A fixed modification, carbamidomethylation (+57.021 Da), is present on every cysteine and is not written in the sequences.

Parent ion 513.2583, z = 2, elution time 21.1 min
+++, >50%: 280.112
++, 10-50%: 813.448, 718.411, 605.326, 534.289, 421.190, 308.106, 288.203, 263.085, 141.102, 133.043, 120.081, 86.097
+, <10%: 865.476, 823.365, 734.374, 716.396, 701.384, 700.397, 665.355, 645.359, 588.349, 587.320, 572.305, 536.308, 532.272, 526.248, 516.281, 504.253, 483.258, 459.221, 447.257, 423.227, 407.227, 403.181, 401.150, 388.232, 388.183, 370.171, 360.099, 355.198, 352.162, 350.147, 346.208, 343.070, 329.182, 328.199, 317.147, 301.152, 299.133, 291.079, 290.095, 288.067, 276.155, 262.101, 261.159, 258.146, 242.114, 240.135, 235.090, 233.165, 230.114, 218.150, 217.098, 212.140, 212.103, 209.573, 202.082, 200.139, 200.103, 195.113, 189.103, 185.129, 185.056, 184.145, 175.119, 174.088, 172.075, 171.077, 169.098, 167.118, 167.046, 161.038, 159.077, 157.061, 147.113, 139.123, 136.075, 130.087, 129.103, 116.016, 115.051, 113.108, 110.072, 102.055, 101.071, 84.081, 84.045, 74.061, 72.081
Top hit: CFLASTQAK
Estimated probability: 99%
Modified residues: only the fixed ones
Chemical formula: C44H72N12O14S
Monoisotopic mass: 1024.5012 Da
Intensity explained: 60%
Bonds covered: 8 of 8
Precursor neutral mass: 1024.502 Da
Peak annotations: 147.11 (y1) | 218.15 (y2) | 346.21 (y3) | 447.26 (y4) | 534.29 (y5) | 605.33 (y6) | 718.41 (y7) | 865.48 (y8) | 308.11 (b2) | 421.19 (b3) | 129.10 (y1-H2O) | 130.09 (y1-NH3) | 200.14 (y2-H2O) | 328.20 (y3-H2O) | 329.18 (y3-NH3) | 516.28 (y5-H2O) | 587.32 (y6-H2O) | 700.40 (y7-H2O) | 701.38 (y7-NH3) | 290.10 (b2-H2O) | 403.18 (b3-H2O) | 133.04 (a1) | 280.11 (a2) | 504.25 (precursor-H2O++) | 159.08 (internal-AS) | 185.13 (internal-LA) | 200.10 (internal-QA) | 212.10 (internal-TQ-H2O) | 230.11 (internal-TQ) | 233.17 (internal-FL-CO) | 261.16 (internal-FL) | 299.13 (internal-STQ-H2O) | 301.15 (internal-TQA) | 317.15 (internal-STQ) | 388.18 (internal-ASTQ) | 74.06 (immonium T) | 84.05 (immonium Q-NH3) | 84.08 (immonium K-NH3) | 86.10 (immonium L/I) | 101.07 (immonium Q) | 120.08 (immonium F)

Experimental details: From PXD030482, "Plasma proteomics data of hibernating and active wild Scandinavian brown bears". Species: Ursus arctos arctos. Sample conditions: material: blood plasma (EDTA); extract: 50K MWCO filter permeate. The digesting enzyme was trypsin. Precursors were fragmented using HCD; instrument: Q Exactive HF.